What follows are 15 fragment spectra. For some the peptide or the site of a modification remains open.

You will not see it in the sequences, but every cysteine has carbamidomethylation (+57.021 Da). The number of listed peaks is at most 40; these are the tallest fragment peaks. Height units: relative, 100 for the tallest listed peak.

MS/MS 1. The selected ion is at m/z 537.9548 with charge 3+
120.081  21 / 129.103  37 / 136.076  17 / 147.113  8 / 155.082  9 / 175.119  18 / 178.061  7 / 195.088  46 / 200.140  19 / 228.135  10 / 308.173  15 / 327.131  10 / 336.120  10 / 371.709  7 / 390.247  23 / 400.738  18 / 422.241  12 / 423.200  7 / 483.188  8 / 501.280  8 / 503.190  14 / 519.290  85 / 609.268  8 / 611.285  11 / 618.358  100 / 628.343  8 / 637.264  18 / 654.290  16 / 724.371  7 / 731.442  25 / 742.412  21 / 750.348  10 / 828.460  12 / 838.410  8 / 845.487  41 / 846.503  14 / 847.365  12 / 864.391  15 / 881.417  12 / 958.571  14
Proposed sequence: no peptide assigned

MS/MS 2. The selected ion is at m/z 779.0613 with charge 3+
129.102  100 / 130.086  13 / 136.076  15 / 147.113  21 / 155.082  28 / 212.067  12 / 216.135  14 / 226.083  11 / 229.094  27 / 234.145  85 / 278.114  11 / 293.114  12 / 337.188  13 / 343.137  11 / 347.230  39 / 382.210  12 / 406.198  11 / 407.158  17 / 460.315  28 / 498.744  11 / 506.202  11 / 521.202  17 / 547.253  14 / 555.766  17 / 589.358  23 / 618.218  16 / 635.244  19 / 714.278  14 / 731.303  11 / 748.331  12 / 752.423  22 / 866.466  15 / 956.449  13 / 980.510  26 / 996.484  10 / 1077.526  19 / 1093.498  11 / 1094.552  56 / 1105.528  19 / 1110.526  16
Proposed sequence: (ac)-KLN(deam)KENENNINNNYEIISK picked at isotope +1, 0.75; else (ac)-KLNKENENN(deam)INNNYEIISK picked at isotope +1, 0.10
Labelled peaks, assuming the first:
129.102  100 <y1-H2O> / 130.086  13 <y1-NH3> / 136.076  15 <imm. Y> / 147.113  21 <y1> / 155.082  28 <?> / 212.067  12 <?> / 216.135  14 <y2-H2O> / 226.083  11 <?> / 229.094  27 <int NN> / 234.145  85 <y2> / 278.114  11 <int NY> / 293.114  12 <int YE> / 337.188  13 <?> / 343.137  11 <int NNN> / 347.230  39 <y3> / 382.210  12 <?> / 406.198  11 <int YEI> / 407.158  17 <int NYE> / 460.315  28 <y4> / 498.744  11 <?> / 506.202  11 <int NNNY> / 521.202  17 <int NNYE> / 547.253  14 <?> / 555.766  17 <?> / 589.358  23 <y5> / 618.218  16 <?> / 635.244  19 <?> / 714.278  14 <?> / 731.303  11 <?> / 748.331  12 <?> / 752.423  22 <y6> / 866.466  15 <y7> / 956.449  13 <?> / 980.510  26 <y8> / 996.484  10 <?> / 1077.526  19 <y9-NH3> / 1093.498  11 <?> / 1094.552  56 <y9> / 1105.528  19 <?> / 1110.526  16 <?>

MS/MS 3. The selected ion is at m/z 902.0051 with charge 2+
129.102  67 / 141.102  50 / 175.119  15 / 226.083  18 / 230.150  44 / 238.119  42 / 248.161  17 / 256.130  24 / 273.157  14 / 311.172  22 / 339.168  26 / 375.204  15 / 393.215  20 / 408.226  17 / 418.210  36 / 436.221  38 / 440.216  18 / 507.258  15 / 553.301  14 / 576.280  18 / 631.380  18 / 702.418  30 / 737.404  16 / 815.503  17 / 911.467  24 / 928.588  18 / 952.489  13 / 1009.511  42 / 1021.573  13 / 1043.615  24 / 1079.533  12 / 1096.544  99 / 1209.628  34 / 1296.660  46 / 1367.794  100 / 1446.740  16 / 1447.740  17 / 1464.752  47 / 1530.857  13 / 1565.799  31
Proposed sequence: (ac)-TKYPNLDLIAGNIVTK picked at isotope +1, 0.99
Labelled peaks:
129.102  67 <y1-H2O> / 141.102  50 <?> / 175.119  15 <?> / 226.083  18 <?> / 230.150  44 <y2-H2O> / 238.119  42 <?> / 248.161  17 <y2> / 256.130  24 <?> / 273.157  14 <?> / 311.172  22 <?> / 339.168  26 <?> / 375.204  15 <?> / 393.215  20 <?> / 408.226  17 <?> / 418.210  36 <?> / 436.221  38 <?> / 440.216  18 <int PNLD> / 507.258  15 <?> / 553.301  14 <int PNLDL> / 576.280  18 <?> / 631.380  18 <y6> / 702.418  30 <y7> / 737.404  16 <?> / 815.503  17 <y8> / 911.467  24 <?> / 928.588  18 <y9> / 952.489  13 <?> / 1009.511  42 <?> / 1021.573  13 <?> / 1043.615  24 <y10> / 1079.533  12 <?> / 1096.544  99 <?> / 1209.628  34 <?> / 1296.660  46 <?> / 1367.794  100 <y13> / 1446.740  16 <?> / 1447.740  17 <?> / 1464.752  47 <?> / 1530.857  13 <y14> / 1565.799  31 <?>

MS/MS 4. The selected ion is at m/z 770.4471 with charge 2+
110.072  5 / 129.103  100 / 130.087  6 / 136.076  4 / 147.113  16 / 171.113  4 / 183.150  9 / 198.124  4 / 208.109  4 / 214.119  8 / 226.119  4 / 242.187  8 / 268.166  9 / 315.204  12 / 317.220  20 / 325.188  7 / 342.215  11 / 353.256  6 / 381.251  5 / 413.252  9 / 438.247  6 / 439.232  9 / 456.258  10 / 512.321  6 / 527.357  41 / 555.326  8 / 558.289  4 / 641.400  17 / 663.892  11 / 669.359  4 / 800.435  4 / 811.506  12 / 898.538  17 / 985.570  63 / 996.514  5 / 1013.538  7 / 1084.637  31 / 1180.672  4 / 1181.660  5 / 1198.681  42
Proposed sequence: (ac)-GLKNVSSGINPIGIK picked at isotope +1, 0.85; else none of these, 0.15
Labelled peaks:
110.072  5 <?> / 129.103  100 <y1-H2O> / 130.087  6 <y1-NH3> / 136.076  4 <?> / 147.113  16 <y1> / 171.113  4 <int GI> / 183.150  9 <?> / 198.124  4 <?> / 208.109  4 <?> / 214.119  8 <int NV> / 226.119  4 <?> / 242.187  8 <y2-H2O> / 268.166  9 <int PIG> / 315.204  12 <?> / 317.220  20 <y3> / 325.188  7 <int INP> / 342.215  11 <int KNV> / 353.256  6 <?> / 381.251  5 <int PIGI> / 413.252  9 <?> / 438.247  6 <?> / 439.232  9 <?> / 456.258  10 <?> / 512.321  6 <?> / 527.357  41 <y5> / 555.326  8 <?> / 558.289  4 <?> / 641.400  17 <y6> / 663.892  11 <y13++> / 669.359  4 <?> / 800.435  4 <?> / 811.506  12 <y8> / 898.538  17 <y9> / 985.570  63 <y10> / 996.514  5 <?> / 1013.538  7 <?> / 1084.637  31 <y11> / 1180.672  4 <y12-H2O> / 1181.660  5 <y12-NH3> / 1198.681  42 <y12>

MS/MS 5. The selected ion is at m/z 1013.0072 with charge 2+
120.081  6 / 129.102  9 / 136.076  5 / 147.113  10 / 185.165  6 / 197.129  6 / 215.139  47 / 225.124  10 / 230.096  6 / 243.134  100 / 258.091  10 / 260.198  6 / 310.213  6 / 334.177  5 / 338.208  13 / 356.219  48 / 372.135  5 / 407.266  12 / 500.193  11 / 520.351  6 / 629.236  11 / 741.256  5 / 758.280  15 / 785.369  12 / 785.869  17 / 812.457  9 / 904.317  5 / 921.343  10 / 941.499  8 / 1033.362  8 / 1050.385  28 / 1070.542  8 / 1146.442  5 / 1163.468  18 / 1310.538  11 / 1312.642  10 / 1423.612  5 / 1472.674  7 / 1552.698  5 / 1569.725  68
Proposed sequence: EIIVPCNQEEYEIFIK picked at isotope +1, 0.99
Labelled peaks:
120.081  6 <imm. F> / 129.102  9 <y1-H2O> / 136.076  5 <imm. Y> / 147.113  10 <y1> / 185.165  6 <?> / 197.129  6 <int VP> / 215.139  47 <a2> / 225.124  10 <b2-H2O> / 230.096  6 <int PC-CO> / 243.134  100 <b2> / 258.091  10 <int PC> / 260.198  6 <y2> / 310.213  6 <int IVP> / 334.177  5 <?> / 338.208  13 <b3-H2O> / 356.219  48 <b3> / 372.135  5 <int PCN> / 407.266  12 <y3> / 500.193  11 <int PCNQ> / 520.351  6 <y4> / 629.236  11 <int PCNQE> / 741.256  5 <?> / 758.280  15 <int PCNQEE> / 785.369  12 <y12++> / 785.869  17 <y12++ isotope> / 812.457  9 <y6> / 904.317  5 <?> / 921.343  10 <?> / 941.499  8 <y7> / 1033.362  8 <?> / 1050.385  28 <?> / 1070.542  8 <y8> / 1146.442  5 <?> / 1163.468  18 <?> / 1310.538  11 <?> / 1312.642  10 <y10> / 1423.612  5 <?> / 1472.674  7 <y11> / 1552.698  5 <y12-NH3> / 1569.725  68 <y12>

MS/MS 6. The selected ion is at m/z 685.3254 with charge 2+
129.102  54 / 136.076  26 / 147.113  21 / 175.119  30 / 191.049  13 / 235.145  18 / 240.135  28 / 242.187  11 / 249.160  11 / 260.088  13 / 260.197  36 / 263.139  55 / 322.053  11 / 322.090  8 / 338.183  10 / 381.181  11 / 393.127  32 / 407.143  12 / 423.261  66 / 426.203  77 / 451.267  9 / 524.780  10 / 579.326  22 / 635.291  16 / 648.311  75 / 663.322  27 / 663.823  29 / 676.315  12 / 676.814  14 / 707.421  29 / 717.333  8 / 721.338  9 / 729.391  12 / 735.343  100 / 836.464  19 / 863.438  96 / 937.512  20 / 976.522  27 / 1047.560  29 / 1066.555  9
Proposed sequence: (ac)-SGDETEKQIYR picked at isotope +2, 0.99
Labelled peaks:
129.102  54 <?> / 136.076  26 <imm. Y> / 147.113  21 <?> / 175.119  30 <y1> / 191.049  13 <?> / 235.145  18 <?> / 240.135  28 <?> / 242.187  11 <?> / 249.160  11 <?> / 260.088  13 <?> / 260.197  36 <?> / 263.139  55 <?> / 322.053  11 <?> / 322.090  8 <?> / 338.183  10 <y2> / 381.181  11 <?> / 393.127  32 <?> / 407.143  12 <?> / 423.261  66 <?> / 426.203  77 <?> / 451.267  9 <y3> / 524.780  10 <y8-H2O++> / 579.326  22 <y4> / 635.291  16 <?> / 648.311  75 <?> / 663.322  27 <?> / 663.823  29 <?> / 676.315  12 <?> / 676.814  14 <?> / 707.421  29 <y5> / 717.333  8 <?> / 721.338  9 <?> / 729.391  12 <?> / 735.343  100 <?> / 836.464  19 <y6> / 863.438  96 <?> / 937.512  20 <y7> / 976.522  27 <?> / 1047.560  29 <?> / 1066.555  9 <y8>

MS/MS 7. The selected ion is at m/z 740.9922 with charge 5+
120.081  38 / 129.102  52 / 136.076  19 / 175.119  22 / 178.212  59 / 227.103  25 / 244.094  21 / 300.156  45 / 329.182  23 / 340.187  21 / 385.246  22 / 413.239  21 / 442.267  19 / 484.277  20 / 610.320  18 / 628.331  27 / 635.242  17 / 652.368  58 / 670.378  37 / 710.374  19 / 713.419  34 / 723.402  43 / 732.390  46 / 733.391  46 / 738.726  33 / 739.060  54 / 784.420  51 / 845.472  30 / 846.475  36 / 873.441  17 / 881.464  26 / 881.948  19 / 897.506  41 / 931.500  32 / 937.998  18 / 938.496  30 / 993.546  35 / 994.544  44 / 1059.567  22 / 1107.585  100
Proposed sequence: no peptide assigned

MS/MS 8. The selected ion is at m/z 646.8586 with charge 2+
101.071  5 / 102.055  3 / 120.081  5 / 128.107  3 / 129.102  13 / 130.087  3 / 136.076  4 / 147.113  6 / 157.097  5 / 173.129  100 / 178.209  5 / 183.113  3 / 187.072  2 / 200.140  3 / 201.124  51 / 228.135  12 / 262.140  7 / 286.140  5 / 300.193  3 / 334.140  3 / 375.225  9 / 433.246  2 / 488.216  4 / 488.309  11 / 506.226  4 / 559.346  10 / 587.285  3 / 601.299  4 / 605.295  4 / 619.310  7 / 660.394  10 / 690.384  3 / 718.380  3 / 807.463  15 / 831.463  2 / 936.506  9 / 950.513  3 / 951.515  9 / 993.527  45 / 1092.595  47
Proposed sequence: no confident match

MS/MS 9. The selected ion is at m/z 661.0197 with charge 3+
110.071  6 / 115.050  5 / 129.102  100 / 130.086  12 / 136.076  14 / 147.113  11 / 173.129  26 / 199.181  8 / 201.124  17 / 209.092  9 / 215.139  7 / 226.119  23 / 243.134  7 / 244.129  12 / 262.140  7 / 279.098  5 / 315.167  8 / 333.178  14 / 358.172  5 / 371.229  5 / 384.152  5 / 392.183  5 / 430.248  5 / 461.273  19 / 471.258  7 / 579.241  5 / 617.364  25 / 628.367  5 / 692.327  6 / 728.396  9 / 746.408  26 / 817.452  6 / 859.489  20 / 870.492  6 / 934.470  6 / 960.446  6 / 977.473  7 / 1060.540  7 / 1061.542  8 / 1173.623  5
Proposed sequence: unknown

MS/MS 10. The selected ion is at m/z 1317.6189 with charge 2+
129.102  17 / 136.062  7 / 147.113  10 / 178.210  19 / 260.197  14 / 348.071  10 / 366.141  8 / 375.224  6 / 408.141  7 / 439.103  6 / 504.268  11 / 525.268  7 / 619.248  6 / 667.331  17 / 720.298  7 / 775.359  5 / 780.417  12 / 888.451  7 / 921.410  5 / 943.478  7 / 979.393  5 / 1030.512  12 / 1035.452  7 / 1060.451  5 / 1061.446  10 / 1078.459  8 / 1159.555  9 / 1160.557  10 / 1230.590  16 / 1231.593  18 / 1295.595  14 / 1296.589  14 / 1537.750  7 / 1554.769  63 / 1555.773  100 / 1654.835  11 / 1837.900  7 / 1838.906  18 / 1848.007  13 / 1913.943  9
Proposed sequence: unassigned

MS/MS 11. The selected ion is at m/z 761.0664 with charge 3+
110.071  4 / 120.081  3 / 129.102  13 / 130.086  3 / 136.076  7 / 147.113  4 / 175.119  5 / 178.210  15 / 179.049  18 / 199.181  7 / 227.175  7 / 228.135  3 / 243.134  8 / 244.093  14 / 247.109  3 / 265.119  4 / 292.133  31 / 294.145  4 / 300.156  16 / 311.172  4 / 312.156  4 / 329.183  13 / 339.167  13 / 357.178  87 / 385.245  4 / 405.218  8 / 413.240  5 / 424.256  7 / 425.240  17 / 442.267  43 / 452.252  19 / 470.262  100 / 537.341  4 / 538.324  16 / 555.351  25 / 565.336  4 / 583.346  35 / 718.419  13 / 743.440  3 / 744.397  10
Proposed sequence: unidentified

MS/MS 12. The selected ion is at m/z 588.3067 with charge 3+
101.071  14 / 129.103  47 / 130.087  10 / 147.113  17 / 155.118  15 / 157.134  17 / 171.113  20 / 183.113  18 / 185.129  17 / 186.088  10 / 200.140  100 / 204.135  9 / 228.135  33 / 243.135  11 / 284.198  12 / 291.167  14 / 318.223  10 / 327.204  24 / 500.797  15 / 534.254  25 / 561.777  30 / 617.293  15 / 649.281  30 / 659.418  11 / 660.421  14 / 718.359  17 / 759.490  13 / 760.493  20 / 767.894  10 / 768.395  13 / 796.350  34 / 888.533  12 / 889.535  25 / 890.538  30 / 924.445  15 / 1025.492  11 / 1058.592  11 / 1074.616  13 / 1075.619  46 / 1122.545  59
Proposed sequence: NLVALEPTKFN(deam)NESGK picked at isotope +1, 0.90; else NLVALEPTKFNN(deam)ESGK picked at isotope +1, 0.05
Same sequence; the site is what is uncertain.
Labelled peaks, assuming the first:
101.071  14 <?> / 129.103  47 <y1-H2O> / 130.087  10 <y1-NH3> / 147.113  17 <y1> / 155.118  15 <?> / 157.134  17 <int AL-CO> / 171.113  20 <int VA> / 183.113  18 <?> / 185.129  17 <int AL> / 186.088  10 <?> / 200.140  100 <a2> / 204.135  9 <y2> / 228.135  33 <b2> / 243.135  11 <int LE> / 284.198  12 <int LVA> / 291.167  14 <y3> / 318.223  10 <?> / 327.204  24 <b3> / 500.797  15 <?> / 534.254  25 <y5> / 561.777  30 <y10++> / 617.293  15 <y11-H2O++> / 649.281  30 <y6> / 659.418  11 <?> / 660.421  14 <?> / 718.359  17 <y13++> / 759.490  13 <?> / 760.493  20 <?> / 767.894  10 <y14++> / 768.395  13 <y14++ isotope> / 796.350  34 <y7> / 888.533  12 <?> / 889.535  25 <?> / 890.538  30 <?> / 924.445  15 <y8> / 1025.492  11 <y9> / 1058.592  11 <?> / 1074.616  13 <?> / 1075.619  46 <?> / 1122.545  59 <y10>

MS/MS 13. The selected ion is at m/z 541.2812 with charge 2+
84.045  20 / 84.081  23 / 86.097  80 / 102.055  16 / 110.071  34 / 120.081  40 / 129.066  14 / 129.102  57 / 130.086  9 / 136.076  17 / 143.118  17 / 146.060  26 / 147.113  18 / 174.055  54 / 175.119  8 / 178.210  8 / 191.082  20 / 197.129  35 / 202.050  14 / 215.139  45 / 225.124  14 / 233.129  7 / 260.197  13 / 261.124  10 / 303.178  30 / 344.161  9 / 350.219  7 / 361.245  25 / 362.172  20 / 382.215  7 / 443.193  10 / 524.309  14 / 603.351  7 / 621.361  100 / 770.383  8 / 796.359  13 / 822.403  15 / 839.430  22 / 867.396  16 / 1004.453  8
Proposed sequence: unidentified

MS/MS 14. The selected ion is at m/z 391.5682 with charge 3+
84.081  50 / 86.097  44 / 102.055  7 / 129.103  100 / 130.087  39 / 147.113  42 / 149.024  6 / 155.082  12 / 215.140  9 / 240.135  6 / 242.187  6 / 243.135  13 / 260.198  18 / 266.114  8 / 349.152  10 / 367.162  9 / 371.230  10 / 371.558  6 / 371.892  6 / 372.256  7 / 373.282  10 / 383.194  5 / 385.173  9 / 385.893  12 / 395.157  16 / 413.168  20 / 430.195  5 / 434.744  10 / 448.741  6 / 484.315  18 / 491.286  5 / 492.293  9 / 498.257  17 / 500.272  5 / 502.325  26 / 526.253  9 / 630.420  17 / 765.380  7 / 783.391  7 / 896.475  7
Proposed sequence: none found

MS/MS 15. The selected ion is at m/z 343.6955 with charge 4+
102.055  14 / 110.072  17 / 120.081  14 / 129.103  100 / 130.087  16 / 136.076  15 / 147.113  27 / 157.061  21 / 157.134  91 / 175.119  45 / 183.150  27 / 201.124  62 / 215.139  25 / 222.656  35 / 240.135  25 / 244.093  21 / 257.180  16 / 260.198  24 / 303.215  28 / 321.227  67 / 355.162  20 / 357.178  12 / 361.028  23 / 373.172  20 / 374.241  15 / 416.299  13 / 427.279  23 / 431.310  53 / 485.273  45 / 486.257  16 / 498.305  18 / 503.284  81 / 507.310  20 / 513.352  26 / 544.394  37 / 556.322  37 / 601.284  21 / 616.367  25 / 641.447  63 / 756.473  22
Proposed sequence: (ac)-SILENGVLENLK picked at isotope +1, 0.98
Labelled peaks:
102.055  14 <a1> / 110.072  17 <?> / 120.081  14 <?> / 129.103  100 <y1-H2O> / 130.087  16 <y1-NH3> / 136.076  15 <?> / 147.113  27 <y1> / 157.061  21 <?> / 157.134  91 <?> / 175.119  45 <?> / 183.150  27 <?> / 201.124  62 <?> / 215.139  25 <a2> / 222.656  35 <?> / 240.135  25 <?> / 244.093  21 <?> / 257.180  16 <?> / 260.198  24 <y2> / 303.215  28 <?> / 321.227  67 <?> / 355.162  20 <?> / 357.178  12 <int LEN> / 361.028  23 <?> / 373.172  20 <?> / 374.241  15 <y3> / 416.299  13 <?> / 427.279  23 <?> / 431.310  53 <?> / 485.273  45 <y4-H2O> / 486.257  16 <y4-NH3> / 498.305  18 <?> / 503.284  81 <y4> / 507.310  20 <?> / 513.352  26 <?> / 544.394  37 <?> / 556.322  37 <?> / 601.284  21 <?> / 616.367  25 <y5> / 641.447  63 <?> / 756.473  22 <?>

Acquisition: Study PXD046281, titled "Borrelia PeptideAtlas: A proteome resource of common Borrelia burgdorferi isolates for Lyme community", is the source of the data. The sample was taken from Borreliella burgdorferi. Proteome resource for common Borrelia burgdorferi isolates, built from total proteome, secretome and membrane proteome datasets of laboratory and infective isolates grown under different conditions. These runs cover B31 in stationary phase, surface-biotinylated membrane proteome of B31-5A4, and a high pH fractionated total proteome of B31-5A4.